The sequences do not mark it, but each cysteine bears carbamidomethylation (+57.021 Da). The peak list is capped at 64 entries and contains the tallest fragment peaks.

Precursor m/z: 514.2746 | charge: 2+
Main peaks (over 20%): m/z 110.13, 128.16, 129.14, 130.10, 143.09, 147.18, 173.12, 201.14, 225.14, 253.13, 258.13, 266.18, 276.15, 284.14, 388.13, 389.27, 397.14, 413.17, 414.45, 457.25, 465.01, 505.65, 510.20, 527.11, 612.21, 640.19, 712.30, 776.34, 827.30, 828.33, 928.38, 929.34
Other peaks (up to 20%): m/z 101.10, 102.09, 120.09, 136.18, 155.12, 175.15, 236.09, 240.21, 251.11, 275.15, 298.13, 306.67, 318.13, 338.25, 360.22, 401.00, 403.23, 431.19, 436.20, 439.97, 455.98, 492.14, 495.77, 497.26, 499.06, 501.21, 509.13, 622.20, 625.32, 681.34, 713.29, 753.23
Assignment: VTN[+0.9840]SDIIHK (confidence 0.99)
Modified residues: deamidation on N3
Calculated monoisotopic mass: 1026.5346 Da
Explained intensity: 37%
Stretches of unproven order: none
Assignments:
147.18: y1
284.14: y2
397.14: y3
510.20: y4
625.32: y5
712.30: y6
827.30: y7
928.38: y8
201.14: b2
403.23: b4
266.18: y2-H2O
298.13: b3-H2O
173.12: a2
110.13: immonium H
713.29: y6 isotope
828.33: y7 isotope
929.34: y8 isotope

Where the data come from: Sample from Plasmodium berghei anka. Sample details: strain: ANKA; extract: anti-HA co-immunoprecipitation. Fragment masses are of low resolution, good to about 0.5 m/z.